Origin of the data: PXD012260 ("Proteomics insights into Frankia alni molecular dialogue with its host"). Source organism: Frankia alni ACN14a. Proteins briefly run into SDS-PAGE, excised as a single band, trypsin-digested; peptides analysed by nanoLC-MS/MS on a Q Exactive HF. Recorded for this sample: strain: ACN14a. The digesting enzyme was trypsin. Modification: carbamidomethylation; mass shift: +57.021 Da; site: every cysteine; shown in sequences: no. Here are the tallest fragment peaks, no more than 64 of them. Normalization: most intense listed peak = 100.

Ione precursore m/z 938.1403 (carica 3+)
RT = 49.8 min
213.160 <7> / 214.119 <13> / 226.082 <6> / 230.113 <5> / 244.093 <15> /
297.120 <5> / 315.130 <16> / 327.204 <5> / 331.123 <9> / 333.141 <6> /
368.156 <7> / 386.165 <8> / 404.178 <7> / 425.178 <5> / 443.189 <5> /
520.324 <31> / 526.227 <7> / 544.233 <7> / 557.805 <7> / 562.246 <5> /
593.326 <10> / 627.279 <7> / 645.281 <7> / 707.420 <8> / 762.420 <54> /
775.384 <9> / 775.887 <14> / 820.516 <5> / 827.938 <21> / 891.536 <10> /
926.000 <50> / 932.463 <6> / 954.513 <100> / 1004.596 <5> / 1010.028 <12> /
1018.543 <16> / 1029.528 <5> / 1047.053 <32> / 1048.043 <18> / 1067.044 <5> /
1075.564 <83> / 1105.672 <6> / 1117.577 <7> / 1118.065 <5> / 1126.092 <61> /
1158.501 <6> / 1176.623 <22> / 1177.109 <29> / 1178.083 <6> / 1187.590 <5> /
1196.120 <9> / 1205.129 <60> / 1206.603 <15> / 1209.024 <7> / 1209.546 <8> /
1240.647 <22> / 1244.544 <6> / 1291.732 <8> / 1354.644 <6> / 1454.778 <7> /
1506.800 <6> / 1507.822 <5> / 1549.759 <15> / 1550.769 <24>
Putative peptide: SSSAAGTTGGQGPVMPQIAPRPEDVVFR (almost certain, 99%)
Mods: none; Molecular formula: C120H194N36O40S; Intensity explained: 70%; Backbone bonds with an ion: 14 of 27; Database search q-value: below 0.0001; Neutral mass: 2811.399 Da
What each peak is:
230.113: internal-SAA
244.093: b3-18
315.130: b4-18
333.141: b4
386.165: b5-18
404.178: b5
443.189: b6-18
520.324: y4
544.233: b7-18
557.805: y9^2
562.246: b7
593.326: y10^2
645.281: b8-18
762.420: y13^2
827.938: y14^2
926.000: y16^2
932.463: precursor-17^3
954.513: y17^2
1010.028: y18-17^2
1018.543: y18^2
1047.053: y19^2
1067.044: y20-17^2
1075.564: y20^2
1117.577: y21-17^2
1126.092: y21^2
1176.623: y22^2
1187.590: b25-18^2
1196.120: y23-18^2
1205.129: y23^2
1240.647: y24^2
1506.800: y13-17